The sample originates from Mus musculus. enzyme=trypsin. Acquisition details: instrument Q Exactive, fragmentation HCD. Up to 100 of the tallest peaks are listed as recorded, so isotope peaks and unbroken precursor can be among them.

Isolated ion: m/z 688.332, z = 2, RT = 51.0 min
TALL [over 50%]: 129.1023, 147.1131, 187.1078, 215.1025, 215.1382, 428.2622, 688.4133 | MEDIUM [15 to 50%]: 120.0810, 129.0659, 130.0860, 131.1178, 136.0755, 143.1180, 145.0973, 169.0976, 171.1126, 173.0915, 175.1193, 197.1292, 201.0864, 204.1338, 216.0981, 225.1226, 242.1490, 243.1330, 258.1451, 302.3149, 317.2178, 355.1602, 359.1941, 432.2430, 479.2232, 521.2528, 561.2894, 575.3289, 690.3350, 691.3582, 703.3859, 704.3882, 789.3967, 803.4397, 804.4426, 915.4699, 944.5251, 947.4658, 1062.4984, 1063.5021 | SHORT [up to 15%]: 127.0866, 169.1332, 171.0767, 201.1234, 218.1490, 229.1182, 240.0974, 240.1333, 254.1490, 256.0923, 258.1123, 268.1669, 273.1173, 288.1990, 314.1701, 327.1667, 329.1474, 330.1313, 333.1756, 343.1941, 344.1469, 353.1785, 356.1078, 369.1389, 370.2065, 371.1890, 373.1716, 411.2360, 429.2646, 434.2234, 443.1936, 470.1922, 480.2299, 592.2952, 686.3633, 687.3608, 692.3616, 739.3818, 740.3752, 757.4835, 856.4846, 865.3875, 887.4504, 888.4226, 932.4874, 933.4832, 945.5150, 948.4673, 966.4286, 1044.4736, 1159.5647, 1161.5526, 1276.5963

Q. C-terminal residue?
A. It is lysine (K).

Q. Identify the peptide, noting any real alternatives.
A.
* VDVDGTVEEDLGK (prob. 99%)

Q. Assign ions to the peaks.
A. 129.10 (y1-18), 130.09 (y1-17), 147.11 (y1), 187.11 (a2), 204.13 (y2), 215.10 (b2), 240.13 (GTV-18 internal), 258.15 (GTV internal), 314.17 (b3), 317.22 (y3), 330.13 (DVD internal), 373.17 (VDGT internal), 432.24 (y4), 561.29 (y5), 690.34 (y6), 789.40 (y7), 947.47 (y9), 948.47 (y9 isotope), 1044.47 (y10-18), 1062.50 (y10), 1063.50 (y10 isotope), 1161.55 (y11), 1276.60 (y12)

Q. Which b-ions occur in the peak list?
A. b2 and b3.

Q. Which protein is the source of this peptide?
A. Endoplasmin (Hsp90b1, P08113), residues 25 to 37.

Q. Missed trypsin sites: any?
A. No missed sites.